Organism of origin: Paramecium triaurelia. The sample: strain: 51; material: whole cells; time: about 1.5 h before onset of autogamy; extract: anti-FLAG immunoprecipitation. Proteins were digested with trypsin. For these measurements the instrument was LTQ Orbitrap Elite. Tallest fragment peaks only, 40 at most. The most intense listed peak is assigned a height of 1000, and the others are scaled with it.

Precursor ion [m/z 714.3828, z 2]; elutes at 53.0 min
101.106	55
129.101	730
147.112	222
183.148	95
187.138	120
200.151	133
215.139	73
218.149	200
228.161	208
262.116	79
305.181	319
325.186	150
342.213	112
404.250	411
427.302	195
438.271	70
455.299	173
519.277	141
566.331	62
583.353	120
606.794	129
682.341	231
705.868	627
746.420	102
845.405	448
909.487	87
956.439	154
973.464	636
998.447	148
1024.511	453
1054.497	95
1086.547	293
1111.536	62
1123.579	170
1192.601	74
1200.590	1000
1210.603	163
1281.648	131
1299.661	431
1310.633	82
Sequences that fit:
1. KVNIQYYDVSAK (99%)
Formula: C65H102N16O20
Error: +3.8 ppm
Share of listed intensity explained: 87%
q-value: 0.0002
Observed mass: 1426.751 Da
Stretches of unproven order: none
Assigned peaks:
1200.59 y10
129.10 y1-H2O
973.46 y8
705.87 p-NH3²⁺
1024.51 b8
845.41 y7
1299.66 y11
404.25 y4
305.18 y3
1086.55 y9
682.34 y6
147.11 y1
218.15 y2
427.30 a4
455.30 b4
1123.58 b9
1210.60 b10
956.44 y8-NH3
325.19 b3-NH3
519.28 y5
1281.65 b11
583.35 b5
342.21 b3
746.42 b6
909.49 b7
1192.60 b10-H2O
438.27 b4-NH3
566.33 b5-NH3
101.11 a1